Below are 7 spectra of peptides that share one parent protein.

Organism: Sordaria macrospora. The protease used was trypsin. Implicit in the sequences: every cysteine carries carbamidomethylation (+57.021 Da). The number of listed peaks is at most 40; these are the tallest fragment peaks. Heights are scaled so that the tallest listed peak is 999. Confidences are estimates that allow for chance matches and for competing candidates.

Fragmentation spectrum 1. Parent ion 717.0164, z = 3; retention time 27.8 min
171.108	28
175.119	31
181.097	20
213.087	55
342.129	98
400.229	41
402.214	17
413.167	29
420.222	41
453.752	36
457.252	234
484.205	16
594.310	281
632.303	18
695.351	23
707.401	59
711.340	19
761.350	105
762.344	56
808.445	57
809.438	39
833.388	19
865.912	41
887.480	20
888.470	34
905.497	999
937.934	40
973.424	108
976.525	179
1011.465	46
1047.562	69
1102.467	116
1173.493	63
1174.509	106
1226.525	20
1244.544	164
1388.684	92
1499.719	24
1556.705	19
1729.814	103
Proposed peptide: KFGSPDEPDEAAPTLHGPQR, 0.99
Assignments:
y1	175.119
y3	400.229
y4	457.252
y5	594.310
y6	707.401
y7	808.445
y8	905.497
y9	976.525
y10	1047.562
y13	1388.684
y16	1729.814
b4	420.222
b6	632.303
b7	761.350
b9	973.424
b10	1102.467
b11	1173.493
b12	1244.544
y8-H2O	887.480
y8-NH3	888.470
y14-H2O	1499.719
b4-H2O	402.214
b12-H2O	1226.525
parent-NH3 3+	711.340
PD internal	213.087
PDE internal	342.129
PDEA internal	413.167
PDEAA internal	484.205

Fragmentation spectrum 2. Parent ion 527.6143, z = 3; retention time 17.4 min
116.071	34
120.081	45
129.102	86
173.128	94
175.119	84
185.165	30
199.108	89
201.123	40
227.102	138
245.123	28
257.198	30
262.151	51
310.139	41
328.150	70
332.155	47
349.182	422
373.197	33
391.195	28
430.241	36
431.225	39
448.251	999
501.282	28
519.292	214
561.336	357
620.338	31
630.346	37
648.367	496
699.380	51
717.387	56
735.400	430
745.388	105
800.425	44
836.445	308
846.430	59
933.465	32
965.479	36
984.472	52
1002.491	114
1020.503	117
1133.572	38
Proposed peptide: KKFDPETSSIVSSR, 0.99
Assignments:
y1	175.119
y2	262.151
y3	349.182
y4	448.251
y5	561.336
y6	648.367
y7	735.400
y8	836.445
y9	965.479
b2	257.198
b2 2+	129.102
b4	519.292
b6	745.388
b6 2+	373.197
b7	846.430
b8	933.465
b9	1020.503
b10	1133.572
y2-NH3	245.123
y3-NH3	332.155
y4-H2O	430.241
y4-NH3	431.225
y7-H2O	717.387
b4-H2O	501.282
b9-H2O	1002.491
SI-CO internal	173.128
PE-CO internal	199.108
SI internal	201.123
PE internal	227.102
PET-H2O internal	310.139
PET internal	328.150
KFD internal	391.195
F immonium	120.081

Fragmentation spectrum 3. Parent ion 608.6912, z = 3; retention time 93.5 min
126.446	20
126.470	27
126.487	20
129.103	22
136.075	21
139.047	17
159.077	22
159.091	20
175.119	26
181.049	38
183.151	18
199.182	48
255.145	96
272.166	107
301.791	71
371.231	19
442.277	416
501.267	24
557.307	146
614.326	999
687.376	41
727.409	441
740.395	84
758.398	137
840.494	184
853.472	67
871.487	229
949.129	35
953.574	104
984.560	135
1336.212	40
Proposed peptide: TGLVTSQALLLLGDGLPR, 0.99
Assignments:
y1	175.119
y2	272.166
y4	442.277
y5	557.307
y6	614.326
y7	727.409
y8	840.494
y9	953.574
b2	159.077
b4	371.231
b7	687.376
b8	758.398
b9	871.487
b10	984.560
y2-NH3	255.145
b8-H2O	740.395
b9-H2O	853.472

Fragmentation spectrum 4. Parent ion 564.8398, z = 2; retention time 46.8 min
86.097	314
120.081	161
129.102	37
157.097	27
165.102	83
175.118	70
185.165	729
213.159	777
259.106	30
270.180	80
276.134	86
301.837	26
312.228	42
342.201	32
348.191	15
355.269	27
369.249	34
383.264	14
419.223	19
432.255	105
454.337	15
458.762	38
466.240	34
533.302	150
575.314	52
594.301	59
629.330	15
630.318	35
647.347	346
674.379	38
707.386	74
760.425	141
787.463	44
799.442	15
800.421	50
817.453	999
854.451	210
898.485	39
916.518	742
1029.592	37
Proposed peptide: VLVGLNTGSLR, 0.99
Assignments:
y1	175.118
y4	432.255
y5	533.302
y6	647.347
y7	760.425
y8	817.453
y9	916.518
y9 2+	458.762
y10	1029.592
b2	213.159
b3	312.228
b4	369.249
y6-H2O	629.330
y6-NH3	630.318
y8-H2O	799.442
y8-NH3	800.421
a2	185.165
VG-CO internal	129.102
VG internal	157.097
LVG internal	270.180
LVGL internal	383.264
L/I immonium	86.097

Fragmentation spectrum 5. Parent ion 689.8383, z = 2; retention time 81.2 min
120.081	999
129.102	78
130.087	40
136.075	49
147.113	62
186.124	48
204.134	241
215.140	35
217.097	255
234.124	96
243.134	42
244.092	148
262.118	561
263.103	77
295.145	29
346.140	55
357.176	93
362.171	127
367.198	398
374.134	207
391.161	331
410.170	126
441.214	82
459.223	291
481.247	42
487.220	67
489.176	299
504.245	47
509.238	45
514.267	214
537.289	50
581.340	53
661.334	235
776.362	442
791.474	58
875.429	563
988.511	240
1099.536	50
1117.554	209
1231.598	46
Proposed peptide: FNELVDFFYGK, 0.99
Assignments:
y1	147.113
y2	204.134
y3	367.198
y4	514.267
y5	661.334
y6	776.362
y7	875.429
y8	988.511
y9	1117.554
y10	1231.598
b2	262.118
b3	391.161
b4	504.245
y1-H2O	129.102
y1-NH3	130.087
y2-H2O	186.124
y9-H2O	1099.536
b3-NH3	374.134
b4-NH3	487.220
a2	234.124
EL-CO internal	215.140
EL internal	243.134
NE internal	244.092
DF internal	263.103
FF internal	295.145
NEL internal	357.176
VDF internal	362.171
DFF internal	410.170
VDFF internal	509.238
F immonium	120.081
Y immonium	136.075

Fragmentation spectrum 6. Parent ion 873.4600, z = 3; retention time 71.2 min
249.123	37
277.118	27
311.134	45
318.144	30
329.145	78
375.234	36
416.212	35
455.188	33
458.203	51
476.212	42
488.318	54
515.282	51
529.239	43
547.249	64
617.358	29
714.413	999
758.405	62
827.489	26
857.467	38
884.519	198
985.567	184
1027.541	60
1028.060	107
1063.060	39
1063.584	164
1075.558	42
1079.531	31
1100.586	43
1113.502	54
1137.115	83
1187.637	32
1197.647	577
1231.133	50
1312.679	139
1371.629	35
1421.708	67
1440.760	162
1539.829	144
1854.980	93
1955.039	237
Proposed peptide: SASTFAVTSNIVKDPDTGIPEIISR, 0.99
Assignments:
y3	375.234
y4	488.318
y5	617.358
y6	714.413
y7	827.489
y8	884.519
y9	985.567
y10	1100.586
y11	1197.647
y12	1312.679
y13	1440.760
y14	1539.829
y18	1955.039
y19 2+	1027.541
y20 2+	1063.060
b11	1079.531
b14	1421.708
b4-H2O	329.145
b5-H2O	476.212
b6-H2O	547.249
TF internal	249.123
TSNI internal	416.212

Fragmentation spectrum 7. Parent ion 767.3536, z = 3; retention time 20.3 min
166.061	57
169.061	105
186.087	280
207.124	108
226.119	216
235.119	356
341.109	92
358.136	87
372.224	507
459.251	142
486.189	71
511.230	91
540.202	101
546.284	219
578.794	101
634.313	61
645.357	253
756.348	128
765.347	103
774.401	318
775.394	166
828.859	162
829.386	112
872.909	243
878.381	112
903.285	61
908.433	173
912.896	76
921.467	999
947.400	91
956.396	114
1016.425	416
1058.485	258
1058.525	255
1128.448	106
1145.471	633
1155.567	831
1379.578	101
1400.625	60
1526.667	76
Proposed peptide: ANGDQASKEDEPHFEVSSPQK, 0.99
Assignments:
y3	372.224
y4	459.251
y5	546.284
y6	645.357
y7	774.401
y8	921.467
y9	1058.525
y10	1155.567
b2	186.087
b4	358.136
b5	486.189
b10	1016.425
b11	1145.471
b13	1379.578
b14	1526.667
b2-NH3	169.061
b4-NH3	341.109
b6-NH3	540.202
b11-NH3	1128.448
b17-NH3 2+	912.896
b18-NH3 2+	956.396
PH-CO internal	207.124
PQ internal	226.119
PH internal	235.119
EPHF internal	511.230

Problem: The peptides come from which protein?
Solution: CNH domain-containing protein (SMACR_02300, A0A8S9A1D7).

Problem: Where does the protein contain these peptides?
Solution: VLVGLNTGSLR (31-41), SASTFAVTSNIVKDPDTGIPEIISR (167-191), ANGDQASKEDEPHFEVSSPQK (509-529), KKFDPETSSIVSSR (543-556), FNELVDFFYGK (693-703), KFGSPDEPDEAAPTLHGPQR (715-734), TGLVTSQALLLLGDGLPR (1027-1044).

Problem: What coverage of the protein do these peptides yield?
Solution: They account for 120 of the protein's 1154 residues (10%).